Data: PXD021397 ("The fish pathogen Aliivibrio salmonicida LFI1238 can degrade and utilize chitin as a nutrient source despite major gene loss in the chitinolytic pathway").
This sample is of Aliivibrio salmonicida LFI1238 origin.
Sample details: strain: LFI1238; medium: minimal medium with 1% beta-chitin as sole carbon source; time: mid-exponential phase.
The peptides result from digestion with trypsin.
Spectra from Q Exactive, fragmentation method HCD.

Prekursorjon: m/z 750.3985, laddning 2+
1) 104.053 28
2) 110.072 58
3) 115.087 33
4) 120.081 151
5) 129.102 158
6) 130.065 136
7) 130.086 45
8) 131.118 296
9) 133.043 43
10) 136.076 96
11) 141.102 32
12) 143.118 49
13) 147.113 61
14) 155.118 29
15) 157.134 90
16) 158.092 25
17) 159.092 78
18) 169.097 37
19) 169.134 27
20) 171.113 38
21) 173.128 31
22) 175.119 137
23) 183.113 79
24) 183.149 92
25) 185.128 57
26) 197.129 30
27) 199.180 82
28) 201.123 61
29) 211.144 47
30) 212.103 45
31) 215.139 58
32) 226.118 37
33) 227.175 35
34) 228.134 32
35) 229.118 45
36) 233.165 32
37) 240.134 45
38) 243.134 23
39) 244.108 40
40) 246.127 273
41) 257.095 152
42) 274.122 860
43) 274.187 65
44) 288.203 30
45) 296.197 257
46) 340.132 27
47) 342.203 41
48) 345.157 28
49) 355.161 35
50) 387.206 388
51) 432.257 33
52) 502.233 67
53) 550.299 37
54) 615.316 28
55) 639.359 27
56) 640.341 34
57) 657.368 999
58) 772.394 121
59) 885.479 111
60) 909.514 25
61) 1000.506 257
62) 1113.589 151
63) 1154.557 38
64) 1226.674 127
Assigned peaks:
  657.368 y6+
  274.122 b2+
  387.206 b3+
  246.127 a2+
  1000.506 y9+
  1113.589 y10+
  175.119 y1+
  1226.674 y11+
  772.394 y7+
  885.479 y8+
  199.180 int. LI-CO
  183.113 int. SL-H2O
  502.233 int. C[+57.0215]LID
  201.123 int. SL
  229.118 int. ID
  133.043 Imm-C(cam)
  342.203 int. LID
  226.118 int. PQ
  227.175 int. LI
  640.341 y6-NH3+
  432.257 y4+
  173.128 int. SL-CO
  288.203 y2+
  615.316 b5+
  639.359 y6-H2O+
  158.092 y1-NH3+
Proposed peptide: IC[+57.0215]LIDLDPQGSLR
P(correct): 99%
Alternative assignments: n/a
Mods: carbamidomethylation on C2 | Elemental formula: C64H110N18O21S | Monoisotopic mass: 1498.7814 Da | Explained intensity: 61% | Source protein: Plasmid partition protein (parA, B6EPZ3) | Species: Aliivibrio salmonicida | Neutral mass: 1498.782 Da